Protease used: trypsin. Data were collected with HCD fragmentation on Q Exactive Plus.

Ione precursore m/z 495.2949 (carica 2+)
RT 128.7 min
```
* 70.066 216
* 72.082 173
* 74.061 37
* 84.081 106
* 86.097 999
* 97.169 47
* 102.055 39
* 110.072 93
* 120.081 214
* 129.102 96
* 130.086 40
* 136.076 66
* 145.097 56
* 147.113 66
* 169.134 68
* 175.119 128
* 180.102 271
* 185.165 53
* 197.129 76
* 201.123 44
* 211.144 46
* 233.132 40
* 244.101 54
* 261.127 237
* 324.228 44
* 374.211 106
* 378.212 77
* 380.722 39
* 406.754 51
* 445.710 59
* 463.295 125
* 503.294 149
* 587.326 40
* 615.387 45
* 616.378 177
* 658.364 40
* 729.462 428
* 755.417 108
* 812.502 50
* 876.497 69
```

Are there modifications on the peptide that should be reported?
Yes. Reportable: oxidation on M2.

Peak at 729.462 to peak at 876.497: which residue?
The gap amounts to 147.035; the matching residue is methionine (M) with oxidation at residue mass 147.035.

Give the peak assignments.
175.119 = y1 +R, 503.294 = y4 +SLQ, 616.378 = y5 +L, 729.462 = y6 +L, 876.497 = y7 +M(+15.99), 261.127 = b2 +IM(+15.99), 374.211 = b3 +L, 812.502 = y7-CH4SO, 197.129 = b2-CH4SO, 233.132 = a2, 463.295 = parent-CH4SO^2+, 201.123 = int(LS), 86.097 = imm(L/I)

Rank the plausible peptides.
IM(+15.99)LLSLQR
Match confidence: 99%
Other candidates: none